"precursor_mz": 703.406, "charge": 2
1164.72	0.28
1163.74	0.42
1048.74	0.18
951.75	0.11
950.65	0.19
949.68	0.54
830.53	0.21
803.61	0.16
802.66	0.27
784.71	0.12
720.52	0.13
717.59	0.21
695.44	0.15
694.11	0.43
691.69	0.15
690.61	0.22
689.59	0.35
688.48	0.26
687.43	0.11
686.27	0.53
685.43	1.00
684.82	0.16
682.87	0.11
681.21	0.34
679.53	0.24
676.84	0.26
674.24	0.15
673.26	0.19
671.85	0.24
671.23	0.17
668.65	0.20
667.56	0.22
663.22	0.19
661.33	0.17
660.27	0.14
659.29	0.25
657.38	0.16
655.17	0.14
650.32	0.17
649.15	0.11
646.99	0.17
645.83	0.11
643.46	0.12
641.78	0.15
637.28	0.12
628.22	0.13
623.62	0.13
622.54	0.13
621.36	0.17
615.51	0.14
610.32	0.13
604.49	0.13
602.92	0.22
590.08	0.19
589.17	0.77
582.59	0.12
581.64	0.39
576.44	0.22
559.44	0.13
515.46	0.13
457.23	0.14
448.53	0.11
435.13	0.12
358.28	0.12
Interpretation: [+57.0215]-GKDVFIIQTISK
Confidence in the match: 70%
Fragment matches: 358.28 [b3], 457.23 [b4], 559.44 [y5-NH3], 576.44 [y5], 604.49 [b5], 689.59 [y6], 694.11 [precursor-H2O 2+], 717.59 [b6], 802.66 [y7], 803.61 [y7 M+1], 830.53 [b7], 949.68 [y8], 950.65 [y8 M+1], 1048.74 [y9], 1163.74 [y10], 1164.72 [y10 M+1]

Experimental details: The sample analysed here came from Mus musculus. Recorded for this sample: strain: Neuro2A; material: cells; extract: anti-FLAG immunoprecipitate. The protease used was trypsin. The instrument used was LTQ Orbitrap. Low-resolution MS/MS; allow 0.5 m/z on fragment masses.